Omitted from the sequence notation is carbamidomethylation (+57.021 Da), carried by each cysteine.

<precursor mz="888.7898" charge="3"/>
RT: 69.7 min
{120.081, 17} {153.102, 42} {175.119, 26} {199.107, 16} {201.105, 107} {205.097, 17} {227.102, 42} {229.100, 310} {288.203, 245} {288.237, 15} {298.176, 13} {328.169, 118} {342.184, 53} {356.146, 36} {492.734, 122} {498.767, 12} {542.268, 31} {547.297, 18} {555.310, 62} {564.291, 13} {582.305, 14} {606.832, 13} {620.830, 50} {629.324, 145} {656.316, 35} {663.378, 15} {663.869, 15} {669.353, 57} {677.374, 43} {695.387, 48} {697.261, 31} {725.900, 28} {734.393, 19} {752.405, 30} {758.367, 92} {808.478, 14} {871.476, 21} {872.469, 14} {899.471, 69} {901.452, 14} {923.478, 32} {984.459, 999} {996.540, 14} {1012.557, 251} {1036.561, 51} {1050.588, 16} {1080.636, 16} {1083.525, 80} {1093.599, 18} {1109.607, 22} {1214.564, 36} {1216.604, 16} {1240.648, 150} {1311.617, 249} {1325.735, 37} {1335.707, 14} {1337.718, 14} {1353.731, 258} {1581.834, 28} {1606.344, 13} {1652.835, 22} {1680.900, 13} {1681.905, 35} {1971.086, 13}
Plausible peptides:
- GFLPLSHFLPMLPMVPEEPEDLR | almost certain
PTMs: none
Formula: C124H190N28O33S2
Calculated mass: 2663.3492 Da
Precursor error: -0.6 ppm
Explained intensity: 88%
Bonds covered: 14 of 22
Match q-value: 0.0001
Source protein: Fibroblast growth factor 19 (FGF19, O95750)
Protein's organism: Homo sapiens
Precursor neutral mass: 2663.348 Da
Residues the ladder does not order: G1-F2, L3-H7, P16-E17, P19-D21
Assigned peaks: 120.081 is F immonium | 175.119 is y(1) | 199.107 is int(PE-CO) | 201.105 is int(PM-CO) | 205.097 is b(2) | 227.102 is int(PE) | 229.100 is int(PM) | 288.203 is y(2) | 298.176 is int(PLS) | 328.169 is int(PMV) | 342.184 is int(LPM) | 356.146 is int(PEE) | 492.734 is y(8)++ | 542.268 is y(9)++ | 555.310 is b(10)++ | 582.305 is int(PLSHF) | 620.830 is b(11)++ | 629.324 is y(5) | 656.316 is y(11)++ | 677.374 is b(12)++ | 695.387 is int(PLSHFL) | 725.900 is b(13)++ | 734.393 is b(7)-H2O | 752.405 is b(7) | 758.367 is y(6) | 871.476 is a(8) | 899.471 is b(8) | 984.459 is y(8) | 1012.557 is b(9) | 1083.525 is y(9) | 1109.607 is b(10) | 1214.564 is y(10) | 1240.648 is b(11) | 1311.617 is y(11) | 1325.735 is a(12) | 1353.731 is b(12) | 1581.834 is b(14) | 1680.900 is b(15)

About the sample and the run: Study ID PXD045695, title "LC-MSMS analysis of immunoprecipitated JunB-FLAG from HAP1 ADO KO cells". Derived from Homo sapiens. The study asks whether N-terminal cysteine proteins are acetylated by NatA or oxidised by the oxygen-sensing enzyme ADO. Here, FLAG-tagged JunB was immunoprecipitated from ADO knockout HAP1 cells treated with control siRNA or siRNA against NAA10 or NAA20, with two biological replicates each. The JunB N-terminal acetylation status was then determined by LC-MS/MS. Experimental condition: strain: HAP1; material: cells; genotype: ADO knockout, transfected with JUNB-FLAG plasmid; health: chronic myelogenous leukemia derived cell line; treatment: non-targeting control siRNA; dose: 25 nM siRNA; medium: IMDM; extract: JUNB-FLAG immunoprecipitation (Flag-Trap), Arg-C digest. The instrument in this experiment was Orbitrap Eclipse; ions were fragmented by HCD.